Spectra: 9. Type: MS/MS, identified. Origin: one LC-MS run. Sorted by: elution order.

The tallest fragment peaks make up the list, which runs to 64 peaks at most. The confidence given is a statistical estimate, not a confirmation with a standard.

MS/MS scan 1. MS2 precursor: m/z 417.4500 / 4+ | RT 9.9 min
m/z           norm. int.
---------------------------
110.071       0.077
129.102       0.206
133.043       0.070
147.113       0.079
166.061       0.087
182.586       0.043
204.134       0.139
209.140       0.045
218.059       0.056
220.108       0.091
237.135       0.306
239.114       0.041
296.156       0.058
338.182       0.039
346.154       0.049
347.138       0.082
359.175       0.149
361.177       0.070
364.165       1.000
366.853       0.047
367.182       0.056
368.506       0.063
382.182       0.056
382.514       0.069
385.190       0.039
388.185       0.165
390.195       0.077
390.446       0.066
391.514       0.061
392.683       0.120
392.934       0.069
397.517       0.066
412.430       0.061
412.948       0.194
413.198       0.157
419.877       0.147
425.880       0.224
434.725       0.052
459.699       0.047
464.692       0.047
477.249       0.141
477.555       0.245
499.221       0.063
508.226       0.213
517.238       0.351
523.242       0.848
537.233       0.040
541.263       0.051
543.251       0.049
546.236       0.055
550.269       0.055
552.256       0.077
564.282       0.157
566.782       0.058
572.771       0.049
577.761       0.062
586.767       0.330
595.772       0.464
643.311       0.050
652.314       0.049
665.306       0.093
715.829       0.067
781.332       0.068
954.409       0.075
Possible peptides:
1) VHTGEKPHGC[Carbamidomethyl]SIC[Carbamidomethyl]GK: firm, 99%
Molecular formula: C68H111N23O22S2 | Backbone bonds with an ion: 11 of 14
Ions assigned:
y_1: 147.113
y_2: 204.134
y_3: 364.165
y_3(2+): 182.586
y_4: 477.249
y_5: 564.282
y_7: 781.332
y_8(2+): 459.699
y_9(2+): 508.226
y_12(2+): 665.306
y_13(2+): 715.829
y_13(3+): 477.555
y_14(3+): 523.242
y_14(4+): 392.683
b_2: 237.135
b_3: 338.182
b_8(3+): 296.156
b_10(2+): 552.256
b_10(3+): 368.506
b_11(2+): 595.772
b_11(3+): 397.517
b_12(2+): 652.314
y_1-H2O: 129.102
y_3-H2O: 346.154
y_3-NH3: 347.138
y_9-H2O(2+): 499.221
b_8-H2O(2+): 434.725
b_10-H2O(2+): 543.251
b_11-H2O(2+): 586.767
b_12-H2O(2+): 643.311
a_2: 209.140
p-H2O(4+): 412.948
internal GC[Carbamidomethyl]: 218.059
internal HT: 239.114
immonium H: 110.071
immonium C(cam): 133.043
y_14(4+)+i: 392.934
p-H2O(4+)+i: 413.198

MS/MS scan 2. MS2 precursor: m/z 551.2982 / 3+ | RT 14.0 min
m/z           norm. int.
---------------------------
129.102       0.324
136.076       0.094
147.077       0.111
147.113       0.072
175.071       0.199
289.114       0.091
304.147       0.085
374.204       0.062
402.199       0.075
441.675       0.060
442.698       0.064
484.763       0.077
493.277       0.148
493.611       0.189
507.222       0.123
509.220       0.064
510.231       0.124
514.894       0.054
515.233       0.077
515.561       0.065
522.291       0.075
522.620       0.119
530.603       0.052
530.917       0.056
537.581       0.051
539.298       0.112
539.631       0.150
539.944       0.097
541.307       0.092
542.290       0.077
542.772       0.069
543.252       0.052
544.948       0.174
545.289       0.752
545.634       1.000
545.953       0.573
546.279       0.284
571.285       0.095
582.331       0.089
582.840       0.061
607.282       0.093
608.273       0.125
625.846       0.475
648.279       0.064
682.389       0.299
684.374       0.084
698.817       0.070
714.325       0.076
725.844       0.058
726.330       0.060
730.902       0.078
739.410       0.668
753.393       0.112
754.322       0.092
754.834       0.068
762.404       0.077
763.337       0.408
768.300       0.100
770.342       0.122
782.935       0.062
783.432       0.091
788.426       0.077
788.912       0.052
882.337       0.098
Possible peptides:
1) SSNLSTHKIIHTGEK: firm, 99%
Molecular formula: C70H118N22O24 | Backbone bonds with an ion: 8 of 14
Ions assigned:
y_1: 147.113
y_5: 571.285
y_6: 684.374
y_10(2+): 582.331
y_11(2+): 625.846
y_12(2+): 682.389
y_13(2+): 739.410
y_13(3+): 493.277
y_14(3+): 522.291
b_2: 175.071
b_3: 289.114
b_4: 402.199
b_9(2+): 484.763
b_10(2+): 541.307
b_14(2+): 753.393
y_1-H2O: 129.102
y_13-NH3(2+): 730.902
a_2: 147.077
a_4: 374.204
p-H2O(3+): 545.289
y_13(3+)+i: 493.611

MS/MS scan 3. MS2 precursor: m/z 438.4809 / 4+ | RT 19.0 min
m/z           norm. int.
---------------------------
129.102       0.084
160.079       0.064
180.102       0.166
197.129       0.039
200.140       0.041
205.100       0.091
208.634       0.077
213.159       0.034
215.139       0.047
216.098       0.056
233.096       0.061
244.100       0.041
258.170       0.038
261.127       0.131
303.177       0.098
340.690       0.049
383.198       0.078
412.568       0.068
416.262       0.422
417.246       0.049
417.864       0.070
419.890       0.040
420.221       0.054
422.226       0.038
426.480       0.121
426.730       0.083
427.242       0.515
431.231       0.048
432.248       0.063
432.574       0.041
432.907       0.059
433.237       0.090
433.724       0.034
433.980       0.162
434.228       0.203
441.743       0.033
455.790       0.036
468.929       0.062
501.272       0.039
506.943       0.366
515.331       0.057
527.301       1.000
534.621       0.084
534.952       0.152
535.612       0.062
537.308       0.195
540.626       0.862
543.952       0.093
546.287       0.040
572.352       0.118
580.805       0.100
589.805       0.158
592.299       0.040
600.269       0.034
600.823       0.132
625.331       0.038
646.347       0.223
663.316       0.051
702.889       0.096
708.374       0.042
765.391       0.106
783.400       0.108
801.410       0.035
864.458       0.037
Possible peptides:
1) MTNLLSHQRIHSGEK: firm, 99%
Molecular formula: C73H123N25O23S | Backbone bonds with an ion: 6 of 14
Ions assigned:
y_9(2+): 546.287
y_10(2+): 589.805
y_11(2+): 646.347
y_11(3+): 431.231
y_12(2+): 702.889
y_12(3+): 468.929
y_13(3+): 506.943
y_14(3+): 540.626
b_2: 233.096
y_1-H2O: 129.102
y_10-H2O(2+): 580.805
a_2: 205.100
p-H2O(4+): 433.980
p-NH3(4+): 434.228
internal HQR: 422.226

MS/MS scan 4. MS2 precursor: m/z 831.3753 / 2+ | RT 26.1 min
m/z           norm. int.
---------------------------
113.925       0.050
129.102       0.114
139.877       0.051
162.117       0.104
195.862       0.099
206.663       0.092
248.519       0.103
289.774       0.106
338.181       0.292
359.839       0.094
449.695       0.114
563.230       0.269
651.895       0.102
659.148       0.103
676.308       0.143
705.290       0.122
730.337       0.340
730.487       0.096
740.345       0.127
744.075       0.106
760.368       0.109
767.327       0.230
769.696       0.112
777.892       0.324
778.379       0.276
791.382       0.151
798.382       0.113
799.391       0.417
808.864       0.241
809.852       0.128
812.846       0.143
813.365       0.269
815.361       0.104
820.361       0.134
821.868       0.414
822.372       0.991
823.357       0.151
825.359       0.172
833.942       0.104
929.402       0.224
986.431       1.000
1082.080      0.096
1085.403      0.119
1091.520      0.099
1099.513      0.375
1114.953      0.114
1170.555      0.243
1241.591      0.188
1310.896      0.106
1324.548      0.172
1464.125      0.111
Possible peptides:
1) MASMAAIGSC[Carbamidomethyl]SKEYR: firm, 99%
Molecular formula: C67H112N20O23S3 | Backbone bonds with an ion: 8 of 14
Ions assigned:
y_2: 338.181
y_7: 929.402
y_8: 986.431
y_9: 1099.513
y_10: 1170.555
y_11: 1241.591
y_13(2+): 730.337
b_6: 563.230
b_7: 676.308
b_9: 820.361
b_13: 1324.548
y_6-NH3: 825.359
p-H2O(2+): 822.372

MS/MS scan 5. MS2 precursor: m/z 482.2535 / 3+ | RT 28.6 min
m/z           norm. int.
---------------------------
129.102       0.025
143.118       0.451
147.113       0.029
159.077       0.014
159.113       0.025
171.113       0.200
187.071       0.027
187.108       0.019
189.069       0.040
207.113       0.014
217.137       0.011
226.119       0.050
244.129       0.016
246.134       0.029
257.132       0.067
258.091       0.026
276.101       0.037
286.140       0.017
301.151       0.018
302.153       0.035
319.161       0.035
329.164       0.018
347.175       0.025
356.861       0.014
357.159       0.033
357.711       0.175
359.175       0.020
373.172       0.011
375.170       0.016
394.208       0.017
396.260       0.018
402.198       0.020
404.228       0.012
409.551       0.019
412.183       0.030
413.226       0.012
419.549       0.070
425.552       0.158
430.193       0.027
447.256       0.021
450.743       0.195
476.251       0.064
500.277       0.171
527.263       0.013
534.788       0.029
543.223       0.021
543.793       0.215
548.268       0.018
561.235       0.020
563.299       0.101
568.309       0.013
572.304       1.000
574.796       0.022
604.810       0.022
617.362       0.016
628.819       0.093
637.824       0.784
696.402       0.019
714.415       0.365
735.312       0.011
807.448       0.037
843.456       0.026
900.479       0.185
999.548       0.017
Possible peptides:
1) GLMGSVGEPGLKGDK: firm, 99%
Molecular formula: C61H105N17O21S | Backbone bonds with an ion: 11 of 14
Ions assigned:
y_1: 147.113
y_3: 319.161
y_4: 447.256
y_6: 617.362
y_7: 714.415
y_7(2+): 357.711
y_8: 843.456
y_9: 900.479
y_9(2+): 450.743
y_10: 999.548
y_10(2+): 500.277
y_11(2+): 543.793
y_12(2+): 572.304
y_13(2+): 637.824
y_13(3+): 425.552
b_2: 171.113
b_3: 302.153
b_4: 359.175
y_1-H2O: 129.102
y_2-H2O: 244.129
y_3-H2O: 301.151
y_7-H2O: 696.402
y_8-H2O(2+): 413.226
y_11-H2O(2+): 534.788
y_12-H2O(2+): 563.299
y_13-H2O(2+): 628.819
b_6-H2O: 527.263
a_2: 143.118
p-H2O(3+): 476.251
internal GE-CO: 159.077
internal SV-CO: 159.113
internal GE: 187.071
internal SV: 187.108
internal MG: 189.069
internal MGS-H2O: 258.091
internal MGS: 276.101
internal VGE: 286.140
internal SVGE: 373.172
internal MGSV: 375.170
internal PGLK: 396.260
internal PGLKGD: 568.309

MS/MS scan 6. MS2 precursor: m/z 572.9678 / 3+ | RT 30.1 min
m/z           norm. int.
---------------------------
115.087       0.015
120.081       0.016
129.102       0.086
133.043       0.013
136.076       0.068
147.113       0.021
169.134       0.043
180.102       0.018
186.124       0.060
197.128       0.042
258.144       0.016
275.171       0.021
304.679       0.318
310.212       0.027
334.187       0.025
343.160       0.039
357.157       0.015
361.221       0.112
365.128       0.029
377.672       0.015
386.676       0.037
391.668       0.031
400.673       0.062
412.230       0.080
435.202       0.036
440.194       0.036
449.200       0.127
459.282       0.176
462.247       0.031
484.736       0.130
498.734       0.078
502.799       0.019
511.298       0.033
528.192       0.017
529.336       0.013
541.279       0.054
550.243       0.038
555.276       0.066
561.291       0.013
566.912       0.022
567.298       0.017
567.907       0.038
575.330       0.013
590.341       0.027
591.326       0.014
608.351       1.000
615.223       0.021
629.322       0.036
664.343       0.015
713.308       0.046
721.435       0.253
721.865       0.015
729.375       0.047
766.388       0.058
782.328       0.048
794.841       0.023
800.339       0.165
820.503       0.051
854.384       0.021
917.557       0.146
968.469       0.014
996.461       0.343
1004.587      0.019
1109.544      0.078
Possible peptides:
1) GKGFC[Carbamidomethyl]YSPVLPVHQK: firm, 99%
Molecular formula: C79H121N21O20S | Backbone bonds with an ion: 12 of 14
Ions assigned:
y_1: 147.113
y_2: 275.171
y_3: 412.230
y_4: 511.298
y_5: 608.351
y_5(2+): 304.679
y_6: 721.435
y_6(2+): 361.221
y_7: 820.503
y_8: 917.557
y_8(2+): 459.282
y_9: 1004.587
y_9(2+): 502.799
y_11(2+): 664.343
y_13(2+): 766.388
b_2: 186.124
b_5: 550.243
b_6: 713.308
b_6(2+): 357.157
b_7: 800.339
b_7(2+): 400.673
b_8(2+): 449.200
b_9: 996.461
b_9(2+): 498.734
b_10: 1109.544
b_10(2+): 555.276
b_13(2+): 721.865
y_1-H2O: 129.102
y_2-NH3: 258.144
y_5-NH3: 591.326
y_10-H2O(2+): 575.330
b_7-H2O: 782.328
b_7-H2O(2+): 391.668
b_8-H2O(2+): 440.194
a_9: 968.469
p-NH3(3+): 567.298
internal PV-CO: 169.134
internal PV: 197.128
internal PVL: 310.212
internal PVH: 334.187
internal GFC[Carbamidomethyl]: 365.128
internal PVHQ: 462.247
internal GFC[Carbamidomethyl]Y: 528.192
immonium F: 120.081
immonium C(cam): 133.043
immonium Y: 136.076

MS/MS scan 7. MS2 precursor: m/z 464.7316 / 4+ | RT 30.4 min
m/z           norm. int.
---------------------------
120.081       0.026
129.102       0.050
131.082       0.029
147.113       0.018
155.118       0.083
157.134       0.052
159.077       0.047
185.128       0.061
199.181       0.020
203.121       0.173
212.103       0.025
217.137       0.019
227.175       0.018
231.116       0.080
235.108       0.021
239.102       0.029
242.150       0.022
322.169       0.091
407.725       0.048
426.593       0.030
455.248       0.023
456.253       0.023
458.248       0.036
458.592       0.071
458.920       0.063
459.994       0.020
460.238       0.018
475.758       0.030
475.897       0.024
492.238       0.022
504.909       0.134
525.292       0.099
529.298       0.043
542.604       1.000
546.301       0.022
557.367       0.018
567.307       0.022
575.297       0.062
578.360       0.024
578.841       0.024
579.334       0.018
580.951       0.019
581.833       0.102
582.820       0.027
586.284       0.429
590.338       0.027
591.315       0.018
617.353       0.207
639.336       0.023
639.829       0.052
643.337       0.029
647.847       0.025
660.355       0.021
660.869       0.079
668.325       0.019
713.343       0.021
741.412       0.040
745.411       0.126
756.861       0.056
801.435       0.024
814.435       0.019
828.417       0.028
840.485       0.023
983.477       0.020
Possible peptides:
1) VMLSSLC[Carbamidomethyl]REHPWQGR: good, 90%
Molecular formula: C79H126N26O22S2 | Backbone bonds with an ion: 5 of 14
Ions assigned:
y_5: 643.337
y_5(2+): 322.169
y_11(2+): 713.343
y_11(3+): 475.897
y_12(2+): 756.861
y_12(3+): 504.909
y_13(3+): 542.604
y_14(3+): 586.284
b_2: 231.116
a_2: 203.121

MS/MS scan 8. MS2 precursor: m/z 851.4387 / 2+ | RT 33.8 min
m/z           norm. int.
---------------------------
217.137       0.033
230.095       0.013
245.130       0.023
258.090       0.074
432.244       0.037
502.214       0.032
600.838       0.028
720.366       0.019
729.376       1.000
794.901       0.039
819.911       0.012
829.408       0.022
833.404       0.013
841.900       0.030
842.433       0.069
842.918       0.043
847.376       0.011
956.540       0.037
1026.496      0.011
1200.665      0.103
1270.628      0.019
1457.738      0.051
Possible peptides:
1) IMPC[Carbamidomethyl]PFPVAKEPSTK: good, 90%
Molecular formula: C77H124N18O21S2 | Backbone bonds with an ion: 5 of 14
Ions assigned:
y_4: 432.244
y_9: 956.540
y_11: 1200.665
y_11(2+): 600.838
y_13: 1457.738
y_13(2+): 729.376
y_14(2+): 794.901
b_2: 245.130
b_4: 502.214
b_11: 1270.628
y_13-H2O(2+): 720.366
a_2: 217.137
p-H2O(2+): 842.433
p-NH3(2+): 842.918
internal PC[Carbamidomethyl]-CO: 230.095
internal PC[Carbamidomethyl]: 258.090

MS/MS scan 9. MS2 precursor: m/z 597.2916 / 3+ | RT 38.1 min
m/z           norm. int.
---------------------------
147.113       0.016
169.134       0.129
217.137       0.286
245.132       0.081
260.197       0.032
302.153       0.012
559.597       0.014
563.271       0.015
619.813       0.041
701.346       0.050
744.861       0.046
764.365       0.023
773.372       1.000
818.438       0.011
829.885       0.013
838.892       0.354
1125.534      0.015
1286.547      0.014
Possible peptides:
1) IMGSYLC[Carbamidomethyl]FGERSELK: firm, 99%
Molecular formula: C78H124N20O24S2 | Backbone bonds with an ion: 9 of 14
Ions assigned:
y_1: 147.113
y_2: 260.197
y_7: 818.438
y_9: 1125.534
y_9(2+): 563.271
y_10(2+): 619.813
y_11(2+): 701.346
y_12(2+): 744.861
y_13(2+): 773.372
y_14(2+): 838.892
y_14(3+): 559.597
b_2: 245.132
b_3: 302.153
y_13-H2O(2+): 764.365
y_14-H2O(2+): 829.885
a_2: 217.137

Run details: Experimental condition: run type: standard. Acquired with HCD fragmentation. No biological sample was used; the peptides were synthesised.